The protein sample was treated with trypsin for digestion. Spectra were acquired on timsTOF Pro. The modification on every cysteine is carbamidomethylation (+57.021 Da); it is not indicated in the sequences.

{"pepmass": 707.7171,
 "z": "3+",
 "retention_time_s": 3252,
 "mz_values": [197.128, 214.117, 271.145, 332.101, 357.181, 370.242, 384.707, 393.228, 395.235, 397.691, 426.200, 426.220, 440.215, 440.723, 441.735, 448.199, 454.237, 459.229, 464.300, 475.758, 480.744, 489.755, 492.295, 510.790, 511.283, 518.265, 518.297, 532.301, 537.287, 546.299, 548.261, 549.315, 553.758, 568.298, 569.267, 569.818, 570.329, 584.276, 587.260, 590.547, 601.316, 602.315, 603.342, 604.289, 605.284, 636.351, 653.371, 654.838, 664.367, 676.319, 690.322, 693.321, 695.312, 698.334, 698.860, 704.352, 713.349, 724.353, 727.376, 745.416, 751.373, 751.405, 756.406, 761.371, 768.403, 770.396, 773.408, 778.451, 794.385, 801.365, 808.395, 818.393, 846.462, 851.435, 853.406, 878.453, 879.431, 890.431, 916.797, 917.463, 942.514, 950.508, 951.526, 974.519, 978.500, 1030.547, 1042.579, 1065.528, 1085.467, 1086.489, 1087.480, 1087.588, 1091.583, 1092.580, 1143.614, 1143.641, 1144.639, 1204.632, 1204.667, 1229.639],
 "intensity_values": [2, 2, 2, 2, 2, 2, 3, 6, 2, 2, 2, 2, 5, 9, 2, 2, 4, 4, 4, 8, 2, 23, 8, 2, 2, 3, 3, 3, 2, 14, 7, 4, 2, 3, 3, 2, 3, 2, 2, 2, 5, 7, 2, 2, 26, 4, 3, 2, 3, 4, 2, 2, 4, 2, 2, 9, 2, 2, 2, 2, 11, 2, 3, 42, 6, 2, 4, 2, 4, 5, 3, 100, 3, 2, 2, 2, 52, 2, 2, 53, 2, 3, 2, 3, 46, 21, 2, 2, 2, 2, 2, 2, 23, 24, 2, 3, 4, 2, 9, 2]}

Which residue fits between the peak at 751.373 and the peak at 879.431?
The step is 128.058; glutamine (Q) has residue mass 128.059 and matches it.

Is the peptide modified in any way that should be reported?
Yes, this peptide has deamidation on N8.

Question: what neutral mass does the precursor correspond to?
Neutral mass = 3 × (m/z − 1.00728) = 2120.129 Da.

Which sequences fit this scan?
ALAHVGSN(+0.98)QVLIVGGVGCNVR
Confidence: 95%
Runners-up: none found

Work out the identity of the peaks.
548.261 y4; 605.284 y5; 704.352 y6; 761.371 y7; 818.393 y8; 917.463 y9; 459.229 y9^2; 1030.547 y10; 1143.641 y11; 393.228 b4; 492.295 b5; 549.315 b6; 636.351 b7; 751.373 b8; 879.431 b9; 440.215 b9^2; 978.500 b10; 489.755 b10^2; 1091.583 b11; 546.299 b11^2; 1204.667 b12; 801.365 y8-NH3; 480.744 b10-H2O^2; 537.287 b11-H2O^2; 464.300 a5; 851.435 a9; 950.508 a10; 214.117 internal NV; 332.101 internal GCN; 1092.580 b11 M+1; 1144.639 y11 M+1

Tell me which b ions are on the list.
b4, b5, b6, b7, b8, b9, b10, b11 and b12.

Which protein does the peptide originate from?
N(6)-L-threonylcarbamoyladenine synthase (EDS130_LOCUS9440, A0A814FS40, Adineta ricciae), residues 259 to 279; the same sequence is also encoded elsewhere (other genes: 8).

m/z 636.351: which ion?
The ion b7 accounts for m/z 636.351: the first 7 residues (ALAHVGS), charge 1+.